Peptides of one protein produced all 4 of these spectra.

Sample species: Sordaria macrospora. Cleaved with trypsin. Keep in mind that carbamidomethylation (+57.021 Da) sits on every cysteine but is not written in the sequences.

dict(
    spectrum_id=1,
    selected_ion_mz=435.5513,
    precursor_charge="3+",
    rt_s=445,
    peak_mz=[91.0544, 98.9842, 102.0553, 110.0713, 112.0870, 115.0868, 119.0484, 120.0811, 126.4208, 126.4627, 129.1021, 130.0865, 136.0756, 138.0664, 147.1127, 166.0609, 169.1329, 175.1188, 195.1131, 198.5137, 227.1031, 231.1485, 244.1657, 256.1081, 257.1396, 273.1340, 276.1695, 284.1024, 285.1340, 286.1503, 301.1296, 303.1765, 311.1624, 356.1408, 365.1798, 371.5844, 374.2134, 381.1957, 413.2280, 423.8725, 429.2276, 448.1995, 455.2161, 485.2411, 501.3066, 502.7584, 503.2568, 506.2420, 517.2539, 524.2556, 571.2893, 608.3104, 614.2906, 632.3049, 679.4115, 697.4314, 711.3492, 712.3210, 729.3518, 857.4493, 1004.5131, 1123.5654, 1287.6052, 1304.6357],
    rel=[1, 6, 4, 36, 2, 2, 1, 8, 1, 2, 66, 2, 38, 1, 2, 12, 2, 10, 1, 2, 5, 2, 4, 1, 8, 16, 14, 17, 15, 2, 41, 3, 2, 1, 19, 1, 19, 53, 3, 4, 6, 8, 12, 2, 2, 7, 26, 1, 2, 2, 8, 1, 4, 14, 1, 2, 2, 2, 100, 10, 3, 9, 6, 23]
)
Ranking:
  YHFKPEEAQR: 0.99
Ions assigned:
175.12  y1 +R
303.18  y2 +Q
374.21  y3 +A
503.26  y4 +E
632.30  y5 +E
729.35  y6 +P
365.18  y6^2+
857.45  y7 +K
429.23  y7^2+
1004.51  y8 +F
502.76  y8^2+
571.29  y9^2+ +H
381.20  y9^3+
301.13  b2 +YH
448.20  b3 +F
286.15  y2-NH3
485.24  y4-H2O
614.29  y5-H2O
711.35  y6-H2O
712.32  y6-NH3
1123.57  y9-H2O
273.13  a2
1304.64  parent
227.10  int. PE
257.14  int. HF-CO
276.17  int. FK
285.13  int. HF
413.23  int. HFK
102.06  imm(E)
110.07  imm(H)
112.09  imm(R-NH3)
120.08  imm(F)
136.08  imm(Y)

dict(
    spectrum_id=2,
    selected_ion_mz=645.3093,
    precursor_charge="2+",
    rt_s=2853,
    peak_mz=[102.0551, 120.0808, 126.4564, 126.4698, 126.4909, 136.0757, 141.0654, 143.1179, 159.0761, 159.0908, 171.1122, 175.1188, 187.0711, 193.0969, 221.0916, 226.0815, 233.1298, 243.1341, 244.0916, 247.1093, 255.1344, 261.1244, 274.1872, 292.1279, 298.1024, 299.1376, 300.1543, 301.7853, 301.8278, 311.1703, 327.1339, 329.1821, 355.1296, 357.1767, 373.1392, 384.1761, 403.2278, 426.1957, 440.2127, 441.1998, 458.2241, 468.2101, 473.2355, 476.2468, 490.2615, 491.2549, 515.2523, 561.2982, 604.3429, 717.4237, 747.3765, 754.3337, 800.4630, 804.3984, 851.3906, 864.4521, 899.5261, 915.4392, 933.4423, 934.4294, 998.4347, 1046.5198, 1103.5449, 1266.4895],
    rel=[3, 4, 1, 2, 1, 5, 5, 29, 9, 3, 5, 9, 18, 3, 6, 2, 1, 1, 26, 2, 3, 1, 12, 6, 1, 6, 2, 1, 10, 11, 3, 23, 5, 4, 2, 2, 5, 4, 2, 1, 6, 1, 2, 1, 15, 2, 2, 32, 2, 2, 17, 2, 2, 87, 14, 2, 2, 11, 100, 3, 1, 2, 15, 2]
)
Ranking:
  GEGIEGWASEVR: 0.99
Ions assigned:
175.12  y1 +R
274.19  y2 +V
403.23  y3 +E
490.26  y4 +S
561.30  y5 +A
747.38  y6 +W
804.40  y7 +G
933.44  y8 +E
1046.52  y9 +I
1103.54  y10 +G
187.07  b2 +GE
244.09  b3 +G
357.18  b4 +I
473.24  y4-NH3
915.44  y8-H2O
515.25  y9-NH3^2+
226.08  b3-H2O
468.21  b5-H2O
159.08  a2
329.18  a4
143.12  int. GI-CO
171.11  int. GI
243.13  int. IE
300.15  int. EGI
102.06  imm(E)
159.09  imm(W)

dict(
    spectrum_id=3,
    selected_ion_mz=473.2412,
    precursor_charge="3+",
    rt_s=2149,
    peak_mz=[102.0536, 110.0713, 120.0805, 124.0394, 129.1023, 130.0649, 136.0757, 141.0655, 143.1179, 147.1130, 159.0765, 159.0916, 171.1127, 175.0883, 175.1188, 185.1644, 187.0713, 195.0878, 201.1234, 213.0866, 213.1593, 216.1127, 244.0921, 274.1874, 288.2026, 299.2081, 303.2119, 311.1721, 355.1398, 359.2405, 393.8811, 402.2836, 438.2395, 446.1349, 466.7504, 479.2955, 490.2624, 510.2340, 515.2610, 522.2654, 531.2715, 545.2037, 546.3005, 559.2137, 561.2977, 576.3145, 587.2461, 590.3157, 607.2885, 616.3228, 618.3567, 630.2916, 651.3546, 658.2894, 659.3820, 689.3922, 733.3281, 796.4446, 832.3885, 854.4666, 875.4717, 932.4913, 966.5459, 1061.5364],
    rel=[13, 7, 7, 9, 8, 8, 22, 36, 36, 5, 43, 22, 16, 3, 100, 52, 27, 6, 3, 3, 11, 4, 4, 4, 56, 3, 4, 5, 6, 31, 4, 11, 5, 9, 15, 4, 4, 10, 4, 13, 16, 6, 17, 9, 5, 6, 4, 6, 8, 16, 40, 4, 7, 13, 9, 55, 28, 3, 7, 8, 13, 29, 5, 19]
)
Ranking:
  GEGIEGWASEVRK: 0.99
Ions assigned:
147.11  y1 +K
303.21  y2 +R
402.28  y3 +V
618.36  y5 +SE
689.39  y6 +A
875.47  y7 +W
438.24  y7^2+
932.49  y8 +G
466.75  y8^2+
1061.54  y9 +E
531.27  y9^2+
616.32  y11^2+ +GI
187.07  b2 +GE
244.09  b3 +G
129.10  y1-H2O
522.27  y9-H2O^2+
159.08  a2
102.05  imm(E)
159.09  imm(W)

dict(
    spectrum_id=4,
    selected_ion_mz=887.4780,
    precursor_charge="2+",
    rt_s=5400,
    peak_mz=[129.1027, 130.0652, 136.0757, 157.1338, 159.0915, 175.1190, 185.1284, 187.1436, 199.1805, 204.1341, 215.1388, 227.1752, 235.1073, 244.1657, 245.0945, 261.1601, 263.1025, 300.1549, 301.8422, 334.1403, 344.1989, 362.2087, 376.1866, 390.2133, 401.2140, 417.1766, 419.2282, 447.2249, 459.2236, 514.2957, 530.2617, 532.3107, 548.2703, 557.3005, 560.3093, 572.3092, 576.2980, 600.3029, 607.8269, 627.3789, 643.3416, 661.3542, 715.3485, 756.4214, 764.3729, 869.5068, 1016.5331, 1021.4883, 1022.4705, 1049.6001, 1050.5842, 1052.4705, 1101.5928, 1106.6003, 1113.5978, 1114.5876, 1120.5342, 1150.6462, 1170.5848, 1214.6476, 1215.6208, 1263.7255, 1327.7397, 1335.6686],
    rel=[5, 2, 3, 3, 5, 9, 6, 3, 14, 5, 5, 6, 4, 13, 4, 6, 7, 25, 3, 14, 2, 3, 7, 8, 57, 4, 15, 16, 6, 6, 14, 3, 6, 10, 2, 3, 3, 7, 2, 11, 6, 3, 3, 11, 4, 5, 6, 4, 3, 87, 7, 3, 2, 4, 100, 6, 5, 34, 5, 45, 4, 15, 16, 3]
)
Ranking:
  IADFLTPM[Oxidation]LELIPER: 0.99
Ions assigned:
175.12  y1 +R
401.21  y3 +PE
514.30  y4 +I
627.38  y5 +L
756.42  y6 +E
869.51  y7 +L
1016.53  y8 +M[Oxidation]
1113.60  y9 +P
557.30  y9^2+
1214.65  y10 +T
607.83  y10^2+
1327.74  y11 +L
185.13  b2 +IA
300.15  b3 +D
447.22  b4 +F
560.31  b5 +L
661.35  b6 +T
1049.60  y9-CH4SO
1150.65  y10-CH4SO
1263.73  y11-CH4SO
643.34  b6-H2O
157.13  a2
419.23  a4
532.31  a5
187.14  int. LT-CO
199.18  int. LI-CO
215.14  int. LT
227.18  int. LI
235.11  int. DF-CO
245.09  int. PM[Oxidation]
261.16  int. FL
263.10  int. DF
334.14  int. ADF
344.20  int. FLT-H2O
362.21  int. FLT
376.19  int. DFL
459.22  int. LTPM[Oxidation]
600.30  int. PM[Oxidation]LEL

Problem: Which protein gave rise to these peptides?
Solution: non-specific serine/threonine protein kinase (SMACR_01589, A0A8S8ZWW1).

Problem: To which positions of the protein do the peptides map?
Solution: YHFKPEEAQR (443-452), IADFLTPMLELIPER (453-467), GEGIEGWASEVR (500-511), GEGIEGWASEVRK (500-512).

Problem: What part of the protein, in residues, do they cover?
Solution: The sequence coverage is 38 of 513 residues, equal to 7%.